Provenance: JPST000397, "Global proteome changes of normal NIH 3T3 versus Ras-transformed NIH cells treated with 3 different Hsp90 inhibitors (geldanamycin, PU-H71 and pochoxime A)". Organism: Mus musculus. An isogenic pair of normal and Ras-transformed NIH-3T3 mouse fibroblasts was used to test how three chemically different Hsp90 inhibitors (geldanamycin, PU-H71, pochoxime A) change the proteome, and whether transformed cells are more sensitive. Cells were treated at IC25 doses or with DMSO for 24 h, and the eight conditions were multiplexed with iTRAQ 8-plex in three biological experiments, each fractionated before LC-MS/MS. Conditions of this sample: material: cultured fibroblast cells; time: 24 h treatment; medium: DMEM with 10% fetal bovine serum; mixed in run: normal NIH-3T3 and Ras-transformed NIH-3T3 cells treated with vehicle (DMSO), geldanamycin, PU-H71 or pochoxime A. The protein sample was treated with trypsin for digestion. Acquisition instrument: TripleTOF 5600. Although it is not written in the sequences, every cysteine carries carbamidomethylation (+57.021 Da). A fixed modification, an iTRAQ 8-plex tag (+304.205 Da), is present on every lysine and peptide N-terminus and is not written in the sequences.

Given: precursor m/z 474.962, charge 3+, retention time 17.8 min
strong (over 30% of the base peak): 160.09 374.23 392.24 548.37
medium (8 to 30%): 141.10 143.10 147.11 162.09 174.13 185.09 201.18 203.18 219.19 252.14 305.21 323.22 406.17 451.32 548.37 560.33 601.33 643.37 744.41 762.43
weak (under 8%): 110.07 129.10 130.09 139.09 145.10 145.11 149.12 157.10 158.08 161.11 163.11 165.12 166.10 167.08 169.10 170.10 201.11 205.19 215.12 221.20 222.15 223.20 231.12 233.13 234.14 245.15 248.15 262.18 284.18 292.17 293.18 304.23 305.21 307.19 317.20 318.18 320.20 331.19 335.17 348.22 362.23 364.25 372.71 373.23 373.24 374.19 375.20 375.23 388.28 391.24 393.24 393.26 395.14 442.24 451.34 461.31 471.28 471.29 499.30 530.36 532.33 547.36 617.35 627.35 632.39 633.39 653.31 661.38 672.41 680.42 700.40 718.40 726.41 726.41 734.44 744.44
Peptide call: SPATTLPK (high)
PTMs: only the fixed ones
Theoretical neutral mass: 1421.8703 Da
Taxon: Mus musculus
Observed mass: 1421.864 Da
Order taken from the database: P2-A3
Explained peaks:
y1 451.32
y2 548.37
b1 392.24
b3 560.33
b4 661.38
b5 762.43
y2-H2O 530.36
y4-NH3²⁺ 373.24
b2-H2O 471.29
b4-H2O 643.37
b5-H2O 744.41
a1 364.25
a2 461.31
a4 633.39
whole tag 305.21